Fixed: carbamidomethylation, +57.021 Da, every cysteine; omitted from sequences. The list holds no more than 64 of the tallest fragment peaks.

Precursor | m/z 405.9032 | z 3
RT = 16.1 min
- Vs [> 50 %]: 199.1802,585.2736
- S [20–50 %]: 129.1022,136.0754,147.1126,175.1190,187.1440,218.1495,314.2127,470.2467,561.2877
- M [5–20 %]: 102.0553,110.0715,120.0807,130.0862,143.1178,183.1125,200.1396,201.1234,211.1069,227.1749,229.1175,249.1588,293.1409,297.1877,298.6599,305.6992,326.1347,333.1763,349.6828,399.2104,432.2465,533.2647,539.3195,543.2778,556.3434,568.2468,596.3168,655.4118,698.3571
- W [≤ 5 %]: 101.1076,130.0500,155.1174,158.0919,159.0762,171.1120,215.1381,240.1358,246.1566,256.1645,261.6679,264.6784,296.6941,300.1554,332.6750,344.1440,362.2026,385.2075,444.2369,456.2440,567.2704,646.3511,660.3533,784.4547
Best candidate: KKVEAVEVDAK [99%]
Chemical formula: C53H94N14O18 | Monoisotopic mass: 1214.6871 Da | Mass error: +0.6 ppm | Intensity explained: 34% | Bond coverage: 7 of 10 | Observed mass: 1214.688 Da | Order taken from the database: V3-A5
Peaks accounted for:
218.1495	y2
129.1022	b2^2
561.2877	y5
147.1126	y1
130.0862	y1-NH3
333.1763	y3
556.3434	b5
432.2465	y4
102.0553	immonium E
543.2778	y5-H2O
201.1234	y2-NH3
326.1347	internal EVD-H2O
539.3195	b5-NH3
655.4118	b6
200.1396	y2-H2O
660.3533	y6
784.4547	b7
344.1440	internal EVD
300.1554	internal VEA
101.1076	a1

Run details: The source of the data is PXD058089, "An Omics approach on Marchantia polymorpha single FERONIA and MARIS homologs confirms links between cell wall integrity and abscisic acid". Sample source (organism): Marchantia polymorpha. The sample: run type: fraction series; material: thallus with rhizoids; pooled conditions: Tak-1, Tak-2, Mpfer-1, Mpmri-1; extract: strong cation exchange fractionation; fraction: SCX fraction 8. The proteins were cleaved with trypsin. Instrument: Q Exactive Plus (fragmentation by HCD).